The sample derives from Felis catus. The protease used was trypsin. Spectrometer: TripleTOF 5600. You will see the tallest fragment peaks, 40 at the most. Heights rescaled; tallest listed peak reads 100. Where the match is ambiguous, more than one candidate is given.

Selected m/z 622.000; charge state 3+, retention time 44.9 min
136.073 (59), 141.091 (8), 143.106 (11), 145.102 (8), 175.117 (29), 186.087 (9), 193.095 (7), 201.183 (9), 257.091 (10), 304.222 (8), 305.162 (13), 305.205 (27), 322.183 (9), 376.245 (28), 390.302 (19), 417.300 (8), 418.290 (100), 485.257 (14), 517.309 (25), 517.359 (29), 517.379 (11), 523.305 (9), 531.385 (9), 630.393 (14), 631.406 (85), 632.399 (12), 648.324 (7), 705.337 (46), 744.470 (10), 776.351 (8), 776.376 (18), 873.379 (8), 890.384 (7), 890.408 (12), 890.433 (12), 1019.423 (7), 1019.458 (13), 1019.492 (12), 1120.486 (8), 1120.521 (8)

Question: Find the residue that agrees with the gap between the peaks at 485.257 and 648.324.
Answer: The gap is 163.067, which matches tyrosine (Y), residue mass 163.063.

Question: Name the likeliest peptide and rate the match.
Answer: [iTRAQ8plex]-IVNLTENAGYYFR (confidence 0.99)

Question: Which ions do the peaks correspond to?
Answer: 136.073 (immonium Y), 175.117 (y1), 186.087 (internal NA), 305.162 (y2-NH3), 322.183 (y2), 390.302 (a1), 418.290 (b1), 485.257 (y3), 517.359 (b2), 631.406 (b3), 648.324 (y4), 705.337 (y5), 776.376 (y6), 873.379 (y7-NH3), 890.408 (y7), 1019.458 (y8), 1120.521 (y9)